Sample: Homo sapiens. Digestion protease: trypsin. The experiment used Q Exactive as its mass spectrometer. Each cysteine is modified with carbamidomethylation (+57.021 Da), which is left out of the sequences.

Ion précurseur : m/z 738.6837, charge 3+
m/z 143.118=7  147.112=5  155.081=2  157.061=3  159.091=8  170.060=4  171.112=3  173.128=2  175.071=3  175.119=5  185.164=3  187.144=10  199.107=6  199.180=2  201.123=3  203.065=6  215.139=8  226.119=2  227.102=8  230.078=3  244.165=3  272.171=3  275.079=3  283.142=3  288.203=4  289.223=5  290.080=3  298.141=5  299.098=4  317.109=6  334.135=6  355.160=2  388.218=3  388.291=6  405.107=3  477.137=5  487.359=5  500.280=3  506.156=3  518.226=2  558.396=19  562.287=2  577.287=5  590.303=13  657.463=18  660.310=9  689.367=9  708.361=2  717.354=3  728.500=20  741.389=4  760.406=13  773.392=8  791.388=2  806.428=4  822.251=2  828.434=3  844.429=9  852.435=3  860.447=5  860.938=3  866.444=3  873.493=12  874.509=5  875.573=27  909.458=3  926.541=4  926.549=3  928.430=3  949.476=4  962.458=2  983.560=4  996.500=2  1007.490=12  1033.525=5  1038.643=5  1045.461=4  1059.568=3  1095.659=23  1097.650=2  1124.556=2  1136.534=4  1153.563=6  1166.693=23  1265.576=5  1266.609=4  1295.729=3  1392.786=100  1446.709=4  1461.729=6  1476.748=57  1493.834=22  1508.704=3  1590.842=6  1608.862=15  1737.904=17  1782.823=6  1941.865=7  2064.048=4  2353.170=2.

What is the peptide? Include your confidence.
SDNCEDTPEAGYFAIAVVKK [firm, 99%]

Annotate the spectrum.
int(AV-CO) = 143.118, y1 = 147.112, int(AV) = 171.112, a2 = 175.071, int(TP) = 199.107, b2 = 203.065, int(PE) = 227.102, int(DN) = 230.078, int(NC) = 275.079, int(CE) = 290.080, int(PEA) = 298.141, b3-H2O = 299.098, b3 = 317.109, int(PEAG) = 355.160, int(CED) = 405.107, b4 = 477.137, int(CEDT) = 506.156, int(PEAGY) = 518.226, y6 = 657.463, y7 = 728.500, b7 = 822.251, y16-H2O(2+) = 860.447, y16-NH3(2+) = 860.938, y8 = 875.573, y17(2+) = 949.476, y9 = 1038.643, y10 = 1095.659, y11 = 1166.693, y12 = 1295.729, y13 = 1392.786, y14 = 1493.834, y15-H2O = 1590.842, y15 = 1608.862, y16 = 1737.904

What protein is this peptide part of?
Serotransferrin (TF, P02787), residues 434 to 453.

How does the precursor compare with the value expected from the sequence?
m/z (calc) = 738.6843; error = -0.8 ppm.